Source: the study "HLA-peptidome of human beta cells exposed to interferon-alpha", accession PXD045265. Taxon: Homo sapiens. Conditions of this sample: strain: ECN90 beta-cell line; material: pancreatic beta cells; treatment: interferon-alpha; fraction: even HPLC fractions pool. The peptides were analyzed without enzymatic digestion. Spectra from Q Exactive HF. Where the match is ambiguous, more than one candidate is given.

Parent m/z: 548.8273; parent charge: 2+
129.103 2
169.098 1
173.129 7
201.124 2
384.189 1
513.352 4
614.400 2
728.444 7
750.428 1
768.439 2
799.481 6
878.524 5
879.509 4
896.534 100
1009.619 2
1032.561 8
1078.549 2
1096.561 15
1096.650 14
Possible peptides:
- SLPANTPLRK (0.99)
Theoretical neutral mass: 1095.6400 Da
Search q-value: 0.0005
Source protein: Cell division cycle-associated protein 2 (CDCA2, Q69YH5)
Residues: 407-416
Organism: Homo sapiens
Observed mass: 1095.640 Da
Order not shown by the fragments: P7-K10
Assignments:
y1-H2O	129.103
PA internal	169.098
a2	173.129
b2	201.124
PANT internal	384.189
y4	513.352
y5	614.400
y6	728.444
y7	799.481
y8-H2O	878.524
y8-NH3	879.509
y8	896.534
y9	1009.619
p	1096.650